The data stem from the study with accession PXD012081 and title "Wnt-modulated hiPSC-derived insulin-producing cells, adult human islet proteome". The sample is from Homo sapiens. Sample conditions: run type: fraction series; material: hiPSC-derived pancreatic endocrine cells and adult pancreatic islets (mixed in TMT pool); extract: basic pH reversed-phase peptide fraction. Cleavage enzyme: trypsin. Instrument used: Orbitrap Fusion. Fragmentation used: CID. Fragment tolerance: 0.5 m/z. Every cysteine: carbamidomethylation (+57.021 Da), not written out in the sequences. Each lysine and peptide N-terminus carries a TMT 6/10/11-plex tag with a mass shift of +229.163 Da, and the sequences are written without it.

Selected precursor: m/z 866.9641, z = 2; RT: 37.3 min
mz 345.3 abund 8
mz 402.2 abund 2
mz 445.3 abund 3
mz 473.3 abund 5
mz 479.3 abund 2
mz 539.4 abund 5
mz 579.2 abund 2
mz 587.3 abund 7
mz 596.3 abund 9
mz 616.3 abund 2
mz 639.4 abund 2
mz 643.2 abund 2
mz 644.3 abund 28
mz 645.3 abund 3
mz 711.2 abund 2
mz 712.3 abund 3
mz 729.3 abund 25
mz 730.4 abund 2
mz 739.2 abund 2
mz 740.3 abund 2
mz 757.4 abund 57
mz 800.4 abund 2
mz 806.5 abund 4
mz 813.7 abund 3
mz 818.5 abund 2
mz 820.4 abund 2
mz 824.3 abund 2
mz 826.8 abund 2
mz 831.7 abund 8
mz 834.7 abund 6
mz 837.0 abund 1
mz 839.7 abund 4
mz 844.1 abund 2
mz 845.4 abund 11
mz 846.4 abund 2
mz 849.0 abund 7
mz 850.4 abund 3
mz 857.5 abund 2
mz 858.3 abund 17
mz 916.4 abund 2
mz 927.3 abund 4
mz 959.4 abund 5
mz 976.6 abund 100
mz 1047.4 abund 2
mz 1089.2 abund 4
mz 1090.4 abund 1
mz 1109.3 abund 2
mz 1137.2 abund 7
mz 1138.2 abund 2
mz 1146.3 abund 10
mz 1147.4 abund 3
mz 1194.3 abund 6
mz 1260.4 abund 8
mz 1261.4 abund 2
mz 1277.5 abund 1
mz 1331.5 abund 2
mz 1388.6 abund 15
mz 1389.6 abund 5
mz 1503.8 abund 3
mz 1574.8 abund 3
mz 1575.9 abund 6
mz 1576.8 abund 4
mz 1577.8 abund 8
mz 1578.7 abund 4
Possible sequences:
  DGANGIP(+15.99)GPIGPP(+15.99)GPR | 0.70
  none of these | 0.30
Measured neutral mass: 1731.914 Da
Peak labels: y_5 at 539.4, y_6 at 596.3, y_8 at 806.5, y_10 at 976.6, y_12 at 1146.3, y_15 at 1388.6, b_1 at 345.3, b_2 at 402.2, b_3 at 473.3, b_4 at 587.3, b_5 at 644.3, b_6 at 757.4, b_8 at 927.3, y_9-H2O at 845.4, y_10-NH3 at 959.4, b_6-H2O at 739.2, a_3 at 445.3, a_6 at 729.3, b_5 iso1 at 645.3, y_12 iso1 at 1147.4, y_15 iso1 at 1389.6